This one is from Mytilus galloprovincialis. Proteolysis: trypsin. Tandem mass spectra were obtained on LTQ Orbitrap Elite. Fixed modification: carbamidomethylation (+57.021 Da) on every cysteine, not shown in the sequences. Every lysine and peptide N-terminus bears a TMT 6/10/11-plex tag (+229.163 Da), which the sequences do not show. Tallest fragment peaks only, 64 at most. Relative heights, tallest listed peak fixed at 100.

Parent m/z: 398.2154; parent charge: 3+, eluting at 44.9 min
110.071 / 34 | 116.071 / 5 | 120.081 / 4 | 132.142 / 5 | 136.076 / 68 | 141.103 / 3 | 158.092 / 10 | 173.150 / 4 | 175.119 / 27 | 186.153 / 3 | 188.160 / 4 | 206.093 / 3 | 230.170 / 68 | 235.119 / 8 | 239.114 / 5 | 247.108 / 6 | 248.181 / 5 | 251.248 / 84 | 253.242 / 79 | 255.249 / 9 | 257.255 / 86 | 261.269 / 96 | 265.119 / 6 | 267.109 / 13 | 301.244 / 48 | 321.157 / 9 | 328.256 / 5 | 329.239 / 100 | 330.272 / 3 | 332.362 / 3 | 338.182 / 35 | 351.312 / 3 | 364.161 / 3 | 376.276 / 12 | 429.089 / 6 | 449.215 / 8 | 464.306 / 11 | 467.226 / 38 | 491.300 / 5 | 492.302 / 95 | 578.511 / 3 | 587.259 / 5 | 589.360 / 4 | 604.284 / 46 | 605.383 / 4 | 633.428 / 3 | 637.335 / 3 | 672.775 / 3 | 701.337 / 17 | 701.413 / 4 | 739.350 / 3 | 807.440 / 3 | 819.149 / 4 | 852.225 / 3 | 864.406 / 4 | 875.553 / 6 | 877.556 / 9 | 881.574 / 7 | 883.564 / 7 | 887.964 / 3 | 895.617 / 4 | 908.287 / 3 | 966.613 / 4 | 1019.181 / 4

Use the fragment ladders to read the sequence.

Precursor m/z 398.2154, charge 3+, neutral mass 1191.624 Da.

The y series is read from the C-terminus and starts from water plus a proton (19.018):
y1 175.119: +156.101 = R
y2 338.182: +163.063 = Y
y3 467.226: +129.044 = E
y4 604.284: +137.058 = H
y5 701.337: +97.053 = P
y6 864.406: +163.069 = Y
MH+ - last y ion: 328.23 = V with the terminal +229.16

Reading the b ions from the N-terminus, with a proton (1.007) as the start:
b1 329.239: +328.232 = V with the terminal +229.16
b2 492.302: +163.063 = Y
b3 589.360: +97.058 = P

The peptide VYPHEYR is the match, with a theoretical mass of 1191.624 Da.

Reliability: very high
Ion assignments: 175.119 is y1+, 338.182 is y2+, 467.226 is y3+, 604.284 is y4+, 701.337 is y5+, 864.406 is y6+, 329.239 is b1+, 492.302 is b2+, 589.360 is b3+, 158.092 is y1-NH3+, 321.157 is y2-NH3+, 449.215 is y3-H2O+, 587.259 is y4-NH3+, 301.244 is a1+, 464.306 is a2+, 235.119 is internal-PH, 239.114 is internal-HE-CO, 267.109 is internal-HE, 364.161 is internal-PHE, 110.071 is imm(H), 136.076 is imm(Y), 230.170 is whole tag